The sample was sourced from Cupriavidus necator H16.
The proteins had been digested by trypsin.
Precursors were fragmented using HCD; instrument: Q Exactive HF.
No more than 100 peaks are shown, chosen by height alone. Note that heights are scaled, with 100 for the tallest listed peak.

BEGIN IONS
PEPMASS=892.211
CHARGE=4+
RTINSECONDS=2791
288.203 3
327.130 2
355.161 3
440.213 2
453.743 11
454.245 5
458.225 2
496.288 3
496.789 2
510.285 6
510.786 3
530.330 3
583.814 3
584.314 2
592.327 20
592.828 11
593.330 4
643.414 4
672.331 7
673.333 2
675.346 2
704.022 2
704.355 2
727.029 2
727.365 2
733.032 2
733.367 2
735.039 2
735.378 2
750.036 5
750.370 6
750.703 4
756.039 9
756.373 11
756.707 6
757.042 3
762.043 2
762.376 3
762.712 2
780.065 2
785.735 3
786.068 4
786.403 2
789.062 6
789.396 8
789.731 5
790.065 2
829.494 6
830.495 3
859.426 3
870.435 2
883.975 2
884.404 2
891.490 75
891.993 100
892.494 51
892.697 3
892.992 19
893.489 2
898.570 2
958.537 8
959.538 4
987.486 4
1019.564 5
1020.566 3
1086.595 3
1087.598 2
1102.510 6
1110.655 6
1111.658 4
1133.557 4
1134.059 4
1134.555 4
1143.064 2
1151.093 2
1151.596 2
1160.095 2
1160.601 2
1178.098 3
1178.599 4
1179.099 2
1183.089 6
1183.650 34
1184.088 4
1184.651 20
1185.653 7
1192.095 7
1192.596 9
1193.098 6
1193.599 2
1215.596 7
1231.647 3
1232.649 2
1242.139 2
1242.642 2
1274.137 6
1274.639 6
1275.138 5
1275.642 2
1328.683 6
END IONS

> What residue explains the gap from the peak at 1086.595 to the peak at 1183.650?
The observed gap, 97.055, agrees with the residue mass of proline (P), 97.053.

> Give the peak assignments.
{"288.203": "y2 +IR", "530.330": "y4 +EI", "643.414": "y5 +L", "829.494": "y6 +W", "958.537": "y7 +E", "1086.595": "y8 +Q", "1183.650": "y9 +P", "592.327": "y9^2", "1274.137": "y22^2", "453.743": "b7^2", "1019.564": "b8 +I", "510.285": "b8^2", "1231.647": "b10 +PD", "704.022": "b18^3", "733.032": "b19^3 +S", "762.043": "b20^3 +S", "1192.095": "b21^2 +V", "583.814": "y9-17^2", "1242.139": "y22-64^2", "1133.557": "b20-18^2", "1183.089": "b21-18^2", "355.161": "internal PQE", "454.245": "b7^2 isotope", "510.786": "b8^2 isotope", "584.314": "y9-17^2 isotope", "592.828": "y9^2 isotope", "593.330": "y9^2 2nd isotope", "704.355": "b18^3 isotope", "733.367": "b19^3 isotope", "762.376": "b20^3 isotope", "762.712": "b20^3 2nd isotope", "830.495": "y6 isotope", "959.538": "y7 isotope", "1020.566": "b8 isotope", "1087.598": "y8 isotope", "1134.059": "b20-18^2 isotope", "1134.555": "b20-18^2 2nd isotope", "1184.651": "y9 isotope", "1185.653": "y9 2nd isotope", "1192.596": "b21^2 isotope", "1193.098": "b21^2 2nd isotope", "1193.599": "b21^2 3rd isotope", "1232.649": "b10 isotope", "1242.642": "y22-64^2 isotope", "1274.639": "y22^2 isotope", "1275.138": "y22^2 2nd isotope", "1275.642": "y22^2 3rd isotope"}

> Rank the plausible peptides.
#1 IREIHEQIPDTHLVM(+15.99)HGSSSVPQEWLEIIR [0.99]

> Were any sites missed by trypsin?
Cleavage did not occur after R2; the total is 1.

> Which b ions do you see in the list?
b7, b8, b10, b18, b19, b20 and b21.

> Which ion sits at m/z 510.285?
That's b8^2 at m/z 510.285, in other words the first 8 residues (IREIHEQI), charge 2+.

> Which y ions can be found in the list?
y2, y4, y5, y6, y7, y8, y9 and y22.